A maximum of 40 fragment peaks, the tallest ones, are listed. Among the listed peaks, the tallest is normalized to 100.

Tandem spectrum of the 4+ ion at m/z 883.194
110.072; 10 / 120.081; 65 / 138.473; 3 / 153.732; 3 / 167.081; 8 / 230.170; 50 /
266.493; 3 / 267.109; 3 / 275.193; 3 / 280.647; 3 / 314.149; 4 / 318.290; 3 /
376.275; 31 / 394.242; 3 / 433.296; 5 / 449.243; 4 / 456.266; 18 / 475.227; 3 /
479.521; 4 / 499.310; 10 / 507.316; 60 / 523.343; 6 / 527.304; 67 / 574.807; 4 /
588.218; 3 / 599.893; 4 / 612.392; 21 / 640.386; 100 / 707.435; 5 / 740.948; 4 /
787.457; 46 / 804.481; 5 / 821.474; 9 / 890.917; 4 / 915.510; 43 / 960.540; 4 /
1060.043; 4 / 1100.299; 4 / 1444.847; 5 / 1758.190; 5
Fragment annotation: y1 +K(tmt) (376.275), y2 +M (507.316), y4 +SI (707.435), y5 +N (821.474), b2 +(tmt)-PE (456.266), b3 +A (527.304), b4 +L (640.386), b5 +F (787.457), b6 +Q (915.510), a3 (499.310), a4 (612.392), internal-HE (267.109), imm. H (110.072), imm. F (120.081), whole tag (230.170)
Candidates:
1) (tmt)-PEALFQPSFLGMESC(cam)GIHETTFNSIMK(tmt)	90%
Mods: a TMT 6/10/11-plex tag on the N-terminus, carbamidomethylation on C15 and a TMT 6/10/11-plex tag on K27; Molecular formula: C152[13C]8H247N35[15N]2O46S3; Backbone bonds with an ion: 9 of 26; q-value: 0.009; Measured neutral mass: 3528.747 Da; Cleavage: one end was not made by the enzyme

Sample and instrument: Species of origin: Homo sapiens. Recorded for this sample: strain: hiPSC-derived retinal pigment epithelium (from IMR-90 fibroblast iPSCs); material: cells. Digestion enzyme: trypsin. MS/MS acquired on Q Exactive. Fragment m/z values are singly charged equivalents where a charge could be assigned, and as recorded otherwise.